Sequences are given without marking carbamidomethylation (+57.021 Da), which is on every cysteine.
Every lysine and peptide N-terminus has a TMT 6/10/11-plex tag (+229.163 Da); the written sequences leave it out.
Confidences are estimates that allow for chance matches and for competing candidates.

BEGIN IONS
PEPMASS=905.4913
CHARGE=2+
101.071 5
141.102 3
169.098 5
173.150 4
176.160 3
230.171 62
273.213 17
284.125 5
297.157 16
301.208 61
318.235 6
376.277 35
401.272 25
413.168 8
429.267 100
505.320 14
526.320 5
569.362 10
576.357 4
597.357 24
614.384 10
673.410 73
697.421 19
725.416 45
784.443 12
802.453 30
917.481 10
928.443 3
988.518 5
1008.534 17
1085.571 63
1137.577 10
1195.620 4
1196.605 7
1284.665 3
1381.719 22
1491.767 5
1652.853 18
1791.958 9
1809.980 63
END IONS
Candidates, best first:
- AQPAQPADEPAEK | 99%
Modified residues: only the fixed ones | Chemical formula: C73[13C]8H130N18[15N]2O26 | Calculated mass: 1808.9674 Da | Mass error: +0.3 ppm | Bonds covered: 12 of 12 | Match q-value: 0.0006 | Taxon: Homo sapiens | Precursor neutral mass: 1808.968 Da | Order not shown by the fragments: none
Fragment matches: [(101.071, "immonium Q"), (141.102, "internal PA-CO"), (169.098, "internal PA"), (230.171, "whole tag"), (273.213, "a1"), (284.125, "internal PAD"), (297.157, "internal QPA"), (301.208, "b1"), (376.277, "y1"), (401.272, "a2"), (413.168, "internal PADE"), (429.267, "b2"), (505.320, "y2"), (526.320, "b3"), (569.362, "a4"), (576.357, "y3"), (597.357, "b4"), (673.410, "y4"), (697.421, "a5"), (725.416, "b5"), (784.443, "y5-H2O"), (802.453, "y5"), (917.481, "y6"), (988.518, "y7"), (1008.534, "b8"), (1085.571, "y8"), (1137.577, "b9"), (1195.620, "y9-H2O"), (1196.605, "y9-NH3"), (1284.665, "y10"), (1381.719, "y11"), (1491.767, "y12-H2O"), (1809.980, "precursor")]

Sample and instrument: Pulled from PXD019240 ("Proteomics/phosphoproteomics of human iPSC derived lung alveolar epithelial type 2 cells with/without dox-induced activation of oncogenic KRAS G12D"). The sample was prepared from Homo sapiens. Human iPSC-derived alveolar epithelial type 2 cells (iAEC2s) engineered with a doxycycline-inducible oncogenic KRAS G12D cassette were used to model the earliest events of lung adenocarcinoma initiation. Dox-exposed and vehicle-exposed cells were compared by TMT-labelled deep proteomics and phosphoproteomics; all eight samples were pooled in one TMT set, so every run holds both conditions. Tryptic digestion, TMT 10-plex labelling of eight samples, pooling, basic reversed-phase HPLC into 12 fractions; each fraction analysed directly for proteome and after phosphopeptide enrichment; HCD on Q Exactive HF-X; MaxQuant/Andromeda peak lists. Experimental condition: strain: iPSC line with NKX2-1 GFP and SFTPC tdTomato reporters; material: iPSC-derived alveolar epithelial type 2 cells; genotype: doxycycline-inducible KRAS G12D in AAVS1; extract: whole proteome; tmt mix: doxycycline vs vehicle. The protease here was trypsin. Data were collected on Q Exactive HF-X. Fragment peaks have been charge-reduced to 1+ wherever their charge could be determined.